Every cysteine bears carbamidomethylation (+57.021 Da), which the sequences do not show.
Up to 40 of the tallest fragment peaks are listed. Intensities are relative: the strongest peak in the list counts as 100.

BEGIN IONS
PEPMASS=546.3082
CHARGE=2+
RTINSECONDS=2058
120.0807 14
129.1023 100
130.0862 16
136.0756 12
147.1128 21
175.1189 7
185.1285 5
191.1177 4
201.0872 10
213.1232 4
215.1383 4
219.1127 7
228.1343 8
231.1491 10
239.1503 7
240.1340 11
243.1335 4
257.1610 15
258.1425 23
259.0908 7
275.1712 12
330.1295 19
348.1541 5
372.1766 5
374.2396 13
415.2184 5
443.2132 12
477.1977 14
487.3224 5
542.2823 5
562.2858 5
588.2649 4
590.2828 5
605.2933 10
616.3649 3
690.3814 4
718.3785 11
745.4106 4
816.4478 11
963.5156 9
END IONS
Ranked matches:
1. KFAEEIVQK - 99%
Mass error: -0.4 ppm
Bonds covered: 8 of 8
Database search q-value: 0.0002
Taxon: Treponema denticola
Measured neutral mass: 1090.602 Da
Peak labels:
120.08,imm(F)
129.10,y1-H2O
130.09,y1-NH3
147.11,y1
257.16,y2-H2O
258.14,y2-NH3
275.17,y2
330.13,int. AEE
348.15,int. FAE
372.18,int. EEI
374.24,y3
443.21,int. AEEI
477.20,int. FAEE
487.32,y4
588.26,b5-NH3
605.29,b5
616.36,y5
690.38,a6
718.38,b6
745.41,y6
816.45,y7
963.52,y8

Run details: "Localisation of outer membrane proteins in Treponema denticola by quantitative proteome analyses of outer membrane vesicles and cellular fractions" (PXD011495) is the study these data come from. The sample was prepared from Treponema denticola ATCC 35405. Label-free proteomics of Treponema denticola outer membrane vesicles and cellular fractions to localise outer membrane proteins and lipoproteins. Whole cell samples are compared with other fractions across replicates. Sample conditions: strain: ATCC 35405. Protease: trypsin. Spectrometer: Q Exactive.